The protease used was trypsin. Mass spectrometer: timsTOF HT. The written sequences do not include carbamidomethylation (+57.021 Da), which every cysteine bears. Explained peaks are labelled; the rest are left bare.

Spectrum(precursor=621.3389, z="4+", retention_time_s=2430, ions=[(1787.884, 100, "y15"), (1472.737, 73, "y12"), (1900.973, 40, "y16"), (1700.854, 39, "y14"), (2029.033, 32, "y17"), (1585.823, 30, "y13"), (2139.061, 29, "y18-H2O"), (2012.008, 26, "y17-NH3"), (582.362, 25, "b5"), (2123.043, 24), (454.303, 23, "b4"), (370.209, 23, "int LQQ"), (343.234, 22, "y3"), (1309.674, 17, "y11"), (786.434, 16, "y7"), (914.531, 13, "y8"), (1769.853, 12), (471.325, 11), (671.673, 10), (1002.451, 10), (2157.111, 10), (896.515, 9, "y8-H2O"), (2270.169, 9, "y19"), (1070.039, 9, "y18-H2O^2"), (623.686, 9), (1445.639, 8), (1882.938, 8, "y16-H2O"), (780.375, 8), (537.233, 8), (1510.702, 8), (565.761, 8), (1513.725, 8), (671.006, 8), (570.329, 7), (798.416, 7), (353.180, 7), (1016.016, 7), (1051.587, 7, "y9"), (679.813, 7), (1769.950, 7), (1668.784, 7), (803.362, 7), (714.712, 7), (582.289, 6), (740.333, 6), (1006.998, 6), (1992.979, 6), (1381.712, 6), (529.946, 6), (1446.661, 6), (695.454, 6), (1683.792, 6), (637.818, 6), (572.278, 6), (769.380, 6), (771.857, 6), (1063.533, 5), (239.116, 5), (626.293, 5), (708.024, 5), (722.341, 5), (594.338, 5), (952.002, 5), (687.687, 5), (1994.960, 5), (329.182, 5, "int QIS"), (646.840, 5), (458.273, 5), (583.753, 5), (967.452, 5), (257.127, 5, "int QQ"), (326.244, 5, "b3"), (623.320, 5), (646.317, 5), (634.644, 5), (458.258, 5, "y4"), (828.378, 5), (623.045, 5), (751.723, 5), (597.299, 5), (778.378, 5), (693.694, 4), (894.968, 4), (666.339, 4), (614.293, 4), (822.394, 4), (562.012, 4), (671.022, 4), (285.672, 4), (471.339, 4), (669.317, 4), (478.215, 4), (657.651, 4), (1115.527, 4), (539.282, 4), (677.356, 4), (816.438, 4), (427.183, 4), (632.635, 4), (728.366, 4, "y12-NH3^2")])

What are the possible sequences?
VLLQQISDLYEEHKAEKDPVK (confidence 99%)